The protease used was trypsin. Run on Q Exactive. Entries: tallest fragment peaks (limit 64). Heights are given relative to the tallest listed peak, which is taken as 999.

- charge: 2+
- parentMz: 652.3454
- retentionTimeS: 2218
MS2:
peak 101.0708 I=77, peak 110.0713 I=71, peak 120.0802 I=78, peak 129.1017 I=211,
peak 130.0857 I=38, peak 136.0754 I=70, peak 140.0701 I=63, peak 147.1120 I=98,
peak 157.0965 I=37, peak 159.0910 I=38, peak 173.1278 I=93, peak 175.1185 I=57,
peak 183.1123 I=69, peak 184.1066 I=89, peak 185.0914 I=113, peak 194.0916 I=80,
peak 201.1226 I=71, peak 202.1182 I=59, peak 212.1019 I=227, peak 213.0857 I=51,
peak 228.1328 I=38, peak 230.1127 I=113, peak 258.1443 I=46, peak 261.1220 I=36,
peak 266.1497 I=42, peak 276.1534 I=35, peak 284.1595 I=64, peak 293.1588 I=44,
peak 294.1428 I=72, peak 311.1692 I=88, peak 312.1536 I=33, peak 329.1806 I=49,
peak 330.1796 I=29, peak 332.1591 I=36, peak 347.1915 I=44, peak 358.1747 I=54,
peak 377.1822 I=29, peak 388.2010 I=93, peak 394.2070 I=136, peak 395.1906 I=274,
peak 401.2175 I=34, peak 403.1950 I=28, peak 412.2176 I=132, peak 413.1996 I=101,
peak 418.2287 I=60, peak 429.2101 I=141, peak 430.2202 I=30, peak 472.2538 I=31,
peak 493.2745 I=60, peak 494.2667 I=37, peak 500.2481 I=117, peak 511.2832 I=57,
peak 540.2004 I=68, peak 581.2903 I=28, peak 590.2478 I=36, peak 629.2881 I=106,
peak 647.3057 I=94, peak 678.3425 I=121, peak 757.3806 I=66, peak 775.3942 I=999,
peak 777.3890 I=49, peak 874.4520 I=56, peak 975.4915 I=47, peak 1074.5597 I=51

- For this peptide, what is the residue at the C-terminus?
  Lysine, i.e. K.

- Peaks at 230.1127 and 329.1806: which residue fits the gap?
  The two peaks differ by 99.0679; this matches valine (V), residue mass 99.0684.

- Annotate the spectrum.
  101.07 (a1); 129.10 (y1-H2O); 130.09 (y1-NH3); 136.08 (imm(Y)); 147.11 (y1); 173.13 (TV-CO internal); 183.11 (TV-H2O internal); 201.12 (TV internal); 202.12 (a2); 212.10 (b2-H2O); 213.09 (b2-NH3); 230.11 (b2); 258.14 (y2-H2O); 261.12 (PY internal); 276.15 (y2); 311.17 (b3-H2O); 312.15 (b3-NH3); 329.18 (b3); 332.16 (PYA internal); 347.19 (y3); 358.17 (PPY internal); 388.20 (y7²⁺); 403.20 (PYAA internal); 412.22 (b4-H2O); 413.20 (b4-NH3); 418.23 (y4); 429.21 (PPYA internal); 500.25 (PPYAA internal); 511.28 (b5-H2O); 581.29 (y5); 629.29 (PPYAAE internal); 678.34 (y6); 757.38 (y7-H2O); 775.39 (y7)

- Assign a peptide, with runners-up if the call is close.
  QTVTVPPYAAEK
Certainty: high, 99%